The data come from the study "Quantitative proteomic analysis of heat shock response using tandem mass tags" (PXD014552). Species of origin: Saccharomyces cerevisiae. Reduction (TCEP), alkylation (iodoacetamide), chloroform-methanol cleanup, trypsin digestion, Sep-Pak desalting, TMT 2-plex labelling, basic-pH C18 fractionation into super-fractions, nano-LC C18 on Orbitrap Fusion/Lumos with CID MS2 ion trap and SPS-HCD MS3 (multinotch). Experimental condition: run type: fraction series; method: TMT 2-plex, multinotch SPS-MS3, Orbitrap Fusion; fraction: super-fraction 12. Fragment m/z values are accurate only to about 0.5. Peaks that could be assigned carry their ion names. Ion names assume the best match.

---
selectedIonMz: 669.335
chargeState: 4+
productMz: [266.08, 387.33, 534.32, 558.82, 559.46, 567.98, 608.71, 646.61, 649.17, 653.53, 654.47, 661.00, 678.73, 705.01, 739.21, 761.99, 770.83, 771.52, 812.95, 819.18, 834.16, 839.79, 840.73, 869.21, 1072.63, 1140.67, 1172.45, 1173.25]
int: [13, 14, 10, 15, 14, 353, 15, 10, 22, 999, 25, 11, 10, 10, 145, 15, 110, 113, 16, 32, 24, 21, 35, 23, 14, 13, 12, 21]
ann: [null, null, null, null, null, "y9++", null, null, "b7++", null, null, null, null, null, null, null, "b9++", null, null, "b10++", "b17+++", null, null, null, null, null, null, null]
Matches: {"(+229.16)-FK(+229.16)M(+15.99)GEQTEDPVYEDAERR": "confident"}
Mods: a TMT 6/10/11-plex tag on the N-terminus, a TMT 6/10/11-plex tag on K2 and oxidation on M3 | Chemical formula: C109[13C]8H182N28[15N]2O39S | Intensity explained: 26% | Source protein: Reduced viability upon starvation protein 167 (RVS167, P39743) | Location: 21-38 | Observed mass: 2673.311 Da